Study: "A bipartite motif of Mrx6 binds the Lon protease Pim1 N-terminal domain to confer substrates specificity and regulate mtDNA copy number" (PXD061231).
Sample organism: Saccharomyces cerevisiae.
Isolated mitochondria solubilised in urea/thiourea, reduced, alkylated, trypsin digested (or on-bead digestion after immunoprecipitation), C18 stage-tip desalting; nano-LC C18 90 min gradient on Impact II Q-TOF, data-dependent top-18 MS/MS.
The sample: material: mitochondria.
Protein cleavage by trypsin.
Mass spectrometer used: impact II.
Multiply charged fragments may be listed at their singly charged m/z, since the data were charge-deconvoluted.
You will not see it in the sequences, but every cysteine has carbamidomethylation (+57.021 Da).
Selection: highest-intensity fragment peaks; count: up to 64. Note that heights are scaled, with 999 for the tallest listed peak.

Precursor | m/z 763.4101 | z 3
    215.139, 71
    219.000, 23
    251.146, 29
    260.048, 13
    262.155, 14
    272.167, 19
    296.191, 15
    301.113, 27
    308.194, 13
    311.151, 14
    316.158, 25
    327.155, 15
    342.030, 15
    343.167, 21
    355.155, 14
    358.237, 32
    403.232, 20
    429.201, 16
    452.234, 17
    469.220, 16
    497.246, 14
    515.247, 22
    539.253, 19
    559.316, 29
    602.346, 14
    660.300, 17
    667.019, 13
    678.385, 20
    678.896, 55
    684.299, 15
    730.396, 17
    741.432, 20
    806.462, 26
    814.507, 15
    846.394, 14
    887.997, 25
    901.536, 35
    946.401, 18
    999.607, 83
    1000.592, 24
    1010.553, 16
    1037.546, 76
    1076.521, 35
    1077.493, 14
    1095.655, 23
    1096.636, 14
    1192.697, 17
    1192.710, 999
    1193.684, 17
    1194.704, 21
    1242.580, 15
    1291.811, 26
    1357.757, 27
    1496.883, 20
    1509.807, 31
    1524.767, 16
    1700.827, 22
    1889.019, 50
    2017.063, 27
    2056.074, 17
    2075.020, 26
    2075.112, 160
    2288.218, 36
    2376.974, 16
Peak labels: 1037.546 y18++, 215.139 b2, 1889.019 y16, 2288.218 precursor, 901.536 y8, 2017.063 y17, 301.113 GQD internal, 515.247 b5, 2056.074 y18-H2O, 660.300 b6-H2O, 814.507 y7, 602.346 y5
Peptide: TLGQDYDERVLPSIVNEVLK
Conf.: highly likely, 90%
PTMs: none | Calculated monoisotopic mass: 2287.2060 Da | Error: +1.1 ppm | Intensity explained: 15% | Bonds covered: 7 of 19 | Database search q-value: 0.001 | Taxon: Saccharomyces cerevisiae | Measured neutral mass: 2287.208 Da | Stretches of unproven order: T1-L2, Y6-P12, I14-V15, N16-K20